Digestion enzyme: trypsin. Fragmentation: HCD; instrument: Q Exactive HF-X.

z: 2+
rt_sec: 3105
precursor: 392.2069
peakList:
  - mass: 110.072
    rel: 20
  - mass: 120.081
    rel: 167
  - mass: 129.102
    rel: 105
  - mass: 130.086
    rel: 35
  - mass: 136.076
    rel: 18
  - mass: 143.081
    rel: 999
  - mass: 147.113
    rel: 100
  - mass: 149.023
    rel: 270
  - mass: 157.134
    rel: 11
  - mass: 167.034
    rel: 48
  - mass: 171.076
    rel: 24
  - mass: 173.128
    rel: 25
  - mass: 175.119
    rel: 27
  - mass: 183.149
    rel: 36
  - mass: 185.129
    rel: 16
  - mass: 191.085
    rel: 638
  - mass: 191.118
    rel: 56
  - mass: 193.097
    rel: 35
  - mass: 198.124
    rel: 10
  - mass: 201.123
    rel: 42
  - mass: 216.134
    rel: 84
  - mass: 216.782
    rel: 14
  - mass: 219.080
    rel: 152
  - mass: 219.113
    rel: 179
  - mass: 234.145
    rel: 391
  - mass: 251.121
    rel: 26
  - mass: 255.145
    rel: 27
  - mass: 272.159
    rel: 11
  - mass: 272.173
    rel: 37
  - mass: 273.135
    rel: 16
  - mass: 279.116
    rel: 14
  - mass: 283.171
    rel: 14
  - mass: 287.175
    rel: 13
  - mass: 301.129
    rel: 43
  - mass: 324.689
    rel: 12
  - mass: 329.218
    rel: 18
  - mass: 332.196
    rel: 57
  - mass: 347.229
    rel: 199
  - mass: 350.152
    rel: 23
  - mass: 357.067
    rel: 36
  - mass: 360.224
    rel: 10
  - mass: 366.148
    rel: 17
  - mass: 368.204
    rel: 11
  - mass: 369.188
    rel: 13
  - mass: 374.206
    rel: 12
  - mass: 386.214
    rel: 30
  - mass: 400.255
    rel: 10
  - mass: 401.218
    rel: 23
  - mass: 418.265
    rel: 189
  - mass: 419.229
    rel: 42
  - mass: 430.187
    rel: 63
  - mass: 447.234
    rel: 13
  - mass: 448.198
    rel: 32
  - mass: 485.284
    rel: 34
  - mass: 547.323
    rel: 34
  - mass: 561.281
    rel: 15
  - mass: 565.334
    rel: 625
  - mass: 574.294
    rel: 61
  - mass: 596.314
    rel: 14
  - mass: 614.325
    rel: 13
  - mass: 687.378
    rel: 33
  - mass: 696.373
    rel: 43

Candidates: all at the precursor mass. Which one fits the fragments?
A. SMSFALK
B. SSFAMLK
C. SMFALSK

C = SMFALSK.

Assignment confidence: 0.99
Fragment ions: y1 = 147.11, y2 = 234.15, y3 = 347.23, y4 = 418.27, y5 = 565.33, y5²⁺ = 283.17, y6 = 696.37, b2 = 219.08, b3 = 366.15, y1-H2O = 129.10, y1-NH3 = 130.09, y2-H2O = 216.13, y3-H2O = 329.22, y4-H2O = 400.26, y4-NH3²⁺ = 201.12, y5-H2O = 547.32, a2 = 191.09, internal AL-CO = 157.13, internal AL = 185.13, internal FA-CO = 191.12, internal FA = 219.11, internal MF-CO = 251.12, internal ALS = 272.16, internal MF = 279.12, internal FAL = 332.20, internal MFA = 350.15, internal FALS = 419.23, F immonium = 120.08